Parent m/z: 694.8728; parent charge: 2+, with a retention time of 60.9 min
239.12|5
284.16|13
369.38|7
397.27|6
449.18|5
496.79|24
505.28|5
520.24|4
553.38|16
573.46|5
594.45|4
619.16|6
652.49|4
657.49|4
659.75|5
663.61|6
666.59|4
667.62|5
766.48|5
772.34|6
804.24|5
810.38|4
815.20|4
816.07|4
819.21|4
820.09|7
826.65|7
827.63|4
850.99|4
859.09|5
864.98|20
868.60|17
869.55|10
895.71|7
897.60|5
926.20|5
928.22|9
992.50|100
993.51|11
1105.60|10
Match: LAVLPENFAAMGR
Probability: 99%
Modified residues: none; Formula: C62H101N17O17S; Mass error: +2.0 ppm; Neutral mass: 1387.731 Da; Order not shown by the fragments: L1-V3, P5-E6, A9-R13
Ion assignments:
m/z 284.16: b3
m/z 369.38: a4
m/z 397.27: b4
m/z 496.79: y9++
m/z 505.28: y5
m/z 553.38: y10++
m/z 652.49: y6
m/z 766.48: y7
m/z 992.50: y9
m/z 993.51: y9 isotope
m/z 1105.60: y10

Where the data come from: The sample was digested using trypsin. Fragment masses are of low resolution, good to about 0.5 m/z.